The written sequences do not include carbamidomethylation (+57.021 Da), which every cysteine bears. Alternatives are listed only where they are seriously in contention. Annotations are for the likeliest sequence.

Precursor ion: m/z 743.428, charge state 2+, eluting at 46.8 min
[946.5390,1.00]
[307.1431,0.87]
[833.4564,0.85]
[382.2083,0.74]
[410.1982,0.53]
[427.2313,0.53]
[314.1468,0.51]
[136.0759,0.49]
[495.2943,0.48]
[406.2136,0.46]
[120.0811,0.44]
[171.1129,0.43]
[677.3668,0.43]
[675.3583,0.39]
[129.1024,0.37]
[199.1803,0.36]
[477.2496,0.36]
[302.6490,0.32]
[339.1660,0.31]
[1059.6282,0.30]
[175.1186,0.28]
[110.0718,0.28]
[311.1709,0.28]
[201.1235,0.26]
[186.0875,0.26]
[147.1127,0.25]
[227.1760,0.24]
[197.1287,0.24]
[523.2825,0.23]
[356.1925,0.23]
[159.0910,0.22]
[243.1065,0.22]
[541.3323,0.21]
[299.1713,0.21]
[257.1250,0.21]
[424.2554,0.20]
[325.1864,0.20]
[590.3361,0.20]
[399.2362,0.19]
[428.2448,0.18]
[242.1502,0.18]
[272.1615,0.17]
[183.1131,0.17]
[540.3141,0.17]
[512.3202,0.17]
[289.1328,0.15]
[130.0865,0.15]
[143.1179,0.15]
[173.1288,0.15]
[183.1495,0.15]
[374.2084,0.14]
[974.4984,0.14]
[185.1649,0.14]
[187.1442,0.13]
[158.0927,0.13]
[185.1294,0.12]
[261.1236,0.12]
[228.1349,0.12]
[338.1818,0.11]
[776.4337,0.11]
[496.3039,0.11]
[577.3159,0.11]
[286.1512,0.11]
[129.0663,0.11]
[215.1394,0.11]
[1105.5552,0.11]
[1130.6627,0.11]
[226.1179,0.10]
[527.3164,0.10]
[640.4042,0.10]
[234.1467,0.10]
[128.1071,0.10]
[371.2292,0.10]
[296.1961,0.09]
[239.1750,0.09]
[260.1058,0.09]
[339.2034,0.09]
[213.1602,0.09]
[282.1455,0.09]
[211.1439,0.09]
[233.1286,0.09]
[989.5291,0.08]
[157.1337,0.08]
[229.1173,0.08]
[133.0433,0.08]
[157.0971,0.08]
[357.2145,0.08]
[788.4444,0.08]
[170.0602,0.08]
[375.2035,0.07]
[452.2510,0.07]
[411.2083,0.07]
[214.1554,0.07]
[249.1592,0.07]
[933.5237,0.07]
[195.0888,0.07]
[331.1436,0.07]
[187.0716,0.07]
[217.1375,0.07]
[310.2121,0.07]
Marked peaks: 147.1127 = y1, 307.1431 = y2, 406.2136 = y3, 477.2496 = y4, 590.3361 = y5, 677.3668 = y6, 776.4337 = y7, 833.4564 = y8, 946.5390 = y9, 1059.6282 = y10, 1130.6627 = y11, 171.1129 = b2, 242.1502 = b3, 356.1925 = b4, 427.2313 = b5, 540.3141 = b6, 129.1024 = y1-H2O, 130.0865 = y1-NH3, 289.1328 = y2-H2O, 338.1818 = b4-H2O, 339.1660 = b4-NH3, 523.2825 = b6-NH3, 143.1179 = a2, 214.1554 = a3, 399.2362 = a5, 512.3202 = a6, 257.1250 = int ANA, 272.1615 = int SLA, 299.1713 = int NAI, 314.1468 = int GANA, 331.1436 = int AVC, 357.2145 = int LGVS, 371.2292 = int VSLA, 133.0433 = C(cam) immonium
Assignment: LGANAILGVSLAVCK
Chance of being right: 0.99
Modified residues: only the fixed ones
Elemental formula: C65H116N18O19S
Explained intensity: 46%
Backbone bonds with an ion: 13 of 14
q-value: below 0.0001
Protein match: Enolase (EmuJ_000514200, A0A068Y6F2)
Position in protein: 106-120
Taxon: Echinococcus multilocularis
Observed mass: 1484.841 Da
Order not fixed by the main ion series: L1-G2

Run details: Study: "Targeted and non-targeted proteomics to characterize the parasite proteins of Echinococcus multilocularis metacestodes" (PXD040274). organism=Echinococcus multilocularis. The sample: material: metacestode vesicle tissue; method: nanoLC C18, Q Exactive, data-dependent label-free. Peptides were generated by digestion with trypsin. Fragment ions were generated by HCD.